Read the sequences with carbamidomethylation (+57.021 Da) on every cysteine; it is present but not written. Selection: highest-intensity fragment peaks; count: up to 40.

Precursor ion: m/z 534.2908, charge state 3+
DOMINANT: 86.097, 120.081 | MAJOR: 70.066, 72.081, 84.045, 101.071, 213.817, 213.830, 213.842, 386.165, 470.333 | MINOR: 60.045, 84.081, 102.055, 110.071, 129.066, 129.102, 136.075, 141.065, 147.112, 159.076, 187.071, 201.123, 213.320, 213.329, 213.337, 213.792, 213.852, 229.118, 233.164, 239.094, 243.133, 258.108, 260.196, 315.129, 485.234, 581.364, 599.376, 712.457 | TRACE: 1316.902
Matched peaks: 70.066 imm. P; 72.081 imm. V; 84.045 imm. E-H2O; 84.081 imm. K-NH3; 86.097 imm. L/I; 101.071 imm. Q; 102.055 imm. E; 120.081 imm. F; 129.102 y(1)-H2O; 147.112 y(1); 159.076 a(2); 187.071 b(2); 201.123 int(VE-CO); 229.118 int(VE); 243.133 int(IE); 258.108 int(EQ); 260.196 y(2); 315.129 b(3); 386.165 b(4); 470.333 y(4); 485.234 b(5); 581.364 y(5)-H2O; 599.376 y(5); 712.457 y(6)
Peptide: ADQAVEQFIEPILK, very strong
Monoisotopic mass: 1599.8508 Da; Precursor mass error: -0.2 ppm; Bond coverage: 9 of 13; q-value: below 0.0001; Observed mass: 1599.851 Da; Order not shown by the fragments: A1-D2, E6-F8, P11-I12

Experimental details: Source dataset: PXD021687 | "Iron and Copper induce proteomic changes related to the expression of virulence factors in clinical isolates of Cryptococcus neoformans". The sample under study is from Cryptococcus neoformans VNI. Experimental condition: strain: clinical isolate 2807 (VNI); material: cytoplasmic protein extract of yeast cells; medium: minimal medium. Peptides were generated by digestion with trypsin. Acquired on Q Exactive HF.